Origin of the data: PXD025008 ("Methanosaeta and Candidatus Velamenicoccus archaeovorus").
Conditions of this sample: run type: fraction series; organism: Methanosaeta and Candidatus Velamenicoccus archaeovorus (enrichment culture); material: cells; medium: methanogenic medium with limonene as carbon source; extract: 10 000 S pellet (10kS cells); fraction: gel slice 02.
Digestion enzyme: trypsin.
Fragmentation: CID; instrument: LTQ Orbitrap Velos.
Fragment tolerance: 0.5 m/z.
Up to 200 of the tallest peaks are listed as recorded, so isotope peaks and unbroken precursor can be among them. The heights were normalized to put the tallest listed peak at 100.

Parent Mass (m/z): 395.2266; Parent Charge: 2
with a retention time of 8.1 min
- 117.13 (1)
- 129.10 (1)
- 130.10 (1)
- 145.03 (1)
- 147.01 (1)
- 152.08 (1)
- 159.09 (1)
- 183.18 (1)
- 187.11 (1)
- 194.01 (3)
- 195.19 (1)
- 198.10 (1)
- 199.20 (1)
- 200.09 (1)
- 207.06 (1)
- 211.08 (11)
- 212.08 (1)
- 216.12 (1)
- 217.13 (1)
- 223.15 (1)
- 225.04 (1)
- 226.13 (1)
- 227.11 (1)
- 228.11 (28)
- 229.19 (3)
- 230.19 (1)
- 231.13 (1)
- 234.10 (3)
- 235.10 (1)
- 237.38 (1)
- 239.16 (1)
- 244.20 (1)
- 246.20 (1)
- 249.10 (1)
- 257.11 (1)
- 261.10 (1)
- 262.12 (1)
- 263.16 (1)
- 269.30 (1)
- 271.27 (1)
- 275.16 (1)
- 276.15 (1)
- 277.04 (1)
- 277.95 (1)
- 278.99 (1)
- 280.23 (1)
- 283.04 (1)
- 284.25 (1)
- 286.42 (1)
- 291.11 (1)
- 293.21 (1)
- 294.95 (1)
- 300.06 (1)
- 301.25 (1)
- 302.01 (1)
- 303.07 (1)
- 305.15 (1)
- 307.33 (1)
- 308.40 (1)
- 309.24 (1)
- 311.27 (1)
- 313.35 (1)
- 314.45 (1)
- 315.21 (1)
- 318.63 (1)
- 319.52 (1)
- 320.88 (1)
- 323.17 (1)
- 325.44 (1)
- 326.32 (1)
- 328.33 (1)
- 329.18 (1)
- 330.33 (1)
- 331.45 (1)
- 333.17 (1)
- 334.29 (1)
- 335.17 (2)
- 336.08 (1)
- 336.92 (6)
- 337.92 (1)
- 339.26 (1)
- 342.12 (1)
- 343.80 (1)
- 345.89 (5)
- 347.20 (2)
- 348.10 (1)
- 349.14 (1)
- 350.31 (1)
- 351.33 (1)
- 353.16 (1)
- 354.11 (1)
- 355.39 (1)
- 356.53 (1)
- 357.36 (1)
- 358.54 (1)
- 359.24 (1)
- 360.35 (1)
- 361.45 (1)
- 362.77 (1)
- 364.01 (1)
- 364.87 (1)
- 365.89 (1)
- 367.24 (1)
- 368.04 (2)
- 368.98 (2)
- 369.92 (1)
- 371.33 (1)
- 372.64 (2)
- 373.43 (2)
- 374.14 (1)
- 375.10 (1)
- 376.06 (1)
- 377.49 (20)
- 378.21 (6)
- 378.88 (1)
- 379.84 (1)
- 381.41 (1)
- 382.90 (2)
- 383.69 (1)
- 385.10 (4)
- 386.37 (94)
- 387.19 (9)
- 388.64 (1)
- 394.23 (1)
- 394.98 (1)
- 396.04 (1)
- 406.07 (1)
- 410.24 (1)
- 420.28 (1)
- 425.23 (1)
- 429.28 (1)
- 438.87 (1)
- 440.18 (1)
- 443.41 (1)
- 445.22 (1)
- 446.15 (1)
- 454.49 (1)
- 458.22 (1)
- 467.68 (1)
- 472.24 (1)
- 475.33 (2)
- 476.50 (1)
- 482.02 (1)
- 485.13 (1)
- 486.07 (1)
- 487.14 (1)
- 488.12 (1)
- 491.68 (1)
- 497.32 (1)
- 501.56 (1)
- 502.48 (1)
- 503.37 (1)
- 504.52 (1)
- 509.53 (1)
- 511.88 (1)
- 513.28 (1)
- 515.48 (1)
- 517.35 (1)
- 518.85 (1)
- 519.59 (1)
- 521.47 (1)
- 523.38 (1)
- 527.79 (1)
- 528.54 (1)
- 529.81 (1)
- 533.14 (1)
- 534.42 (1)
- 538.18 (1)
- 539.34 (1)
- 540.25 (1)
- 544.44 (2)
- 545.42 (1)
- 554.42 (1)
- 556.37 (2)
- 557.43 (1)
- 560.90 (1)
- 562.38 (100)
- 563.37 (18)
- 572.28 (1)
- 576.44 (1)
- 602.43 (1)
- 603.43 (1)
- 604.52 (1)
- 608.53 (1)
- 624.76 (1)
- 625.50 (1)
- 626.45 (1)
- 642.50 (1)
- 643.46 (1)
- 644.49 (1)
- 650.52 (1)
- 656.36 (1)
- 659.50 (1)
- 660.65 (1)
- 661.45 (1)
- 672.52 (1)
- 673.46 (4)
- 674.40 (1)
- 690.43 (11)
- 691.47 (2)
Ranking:
#1 VQSQLSK: confident, 99%
Modified residues: none
Explained intensity: 65%
Neutral mass: 788.439 Da
Assigned peaks: 211.08 b2-NH3; 228.11 b2; 234.10 y2; 345.89 y6(2+); 347.20 y3; 386.37 prec-H2O(2+); 475.33 y4; 476.50 y4 13C; 562.38 y5; 563.37 y5 13C; 673.46 y6-NH3; 674.40 y6-NH3 13C; 690.43 y6; 691.47 y6 13C